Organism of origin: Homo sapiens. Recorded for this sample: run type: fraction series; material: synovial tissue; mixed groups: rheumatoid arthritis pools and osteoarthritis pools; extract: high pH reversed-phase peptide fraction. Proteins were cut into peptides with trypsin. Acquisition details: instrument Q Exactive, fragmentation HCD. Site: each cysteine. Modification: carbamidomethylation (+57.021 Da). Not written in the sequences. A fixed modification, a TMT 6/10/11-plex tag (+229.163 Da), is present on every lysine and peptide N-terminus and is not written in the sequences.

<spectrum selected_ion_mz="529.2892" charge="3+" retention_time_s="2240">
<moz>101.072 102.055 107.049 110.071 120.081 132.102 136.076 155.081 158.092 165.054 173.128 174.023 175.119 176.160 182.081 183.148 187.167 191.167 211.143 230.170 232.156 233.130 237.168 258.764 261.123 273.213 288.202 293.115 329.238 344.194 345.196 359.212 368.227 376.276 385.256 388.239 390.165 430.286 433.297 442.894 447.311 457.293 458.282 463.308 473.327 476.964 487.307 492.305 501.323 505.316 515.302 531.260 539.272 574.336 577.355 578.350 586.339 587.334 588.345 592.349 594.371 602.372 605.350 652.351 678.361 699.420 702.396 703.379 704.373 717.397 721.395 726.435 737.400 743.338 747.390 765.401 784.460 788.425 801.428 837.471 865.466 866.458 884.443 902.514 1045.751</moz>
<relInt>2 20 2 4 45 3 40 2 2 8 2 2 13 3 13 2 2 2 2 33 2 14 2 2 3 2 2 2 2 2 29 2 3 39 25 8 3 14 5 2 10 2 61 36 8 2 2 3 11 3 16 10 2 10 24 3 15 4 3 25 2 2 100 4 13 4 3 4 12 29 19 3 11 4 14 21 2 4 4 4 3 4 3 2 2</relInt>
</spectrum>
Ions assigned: 376.276 y1 | 463.308 y2 | 232.156 y2²⁺ | 592.349 y3 | 721.395 y4 | 884.443 y5 | 345.196 b1 | 458.282 b2 | 605.350 b3 | 702.396 b4 | 865.466 b5 | 574.336 y3-H2O | 703.379 y4-H2O | 704.373 y4-NH3 | 866.458 y5-H2O | 587.334 b3-H2O | 430.286 a2 | 577.355 a3 | 837.471 a5 | 233.130 internal PY-CO | 261.123 internal PY | 293.115 internal YE | 390.165 internal PYE | 102.055 imm. E | 120.081 imm. F | 136.076 imm. Y | 230.170 whole tag
Best candidate: DLFPYEESK
Posterior probability: 0.99
Mods: only the fixed ones; Mass error: +1.0 ppm; Explained intensity: 62%; Cleavages seen: 8 of 8; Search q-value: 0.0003; Protein match: Hepatoma-derived growth factor (HDGF, P51858); Residues: 62-70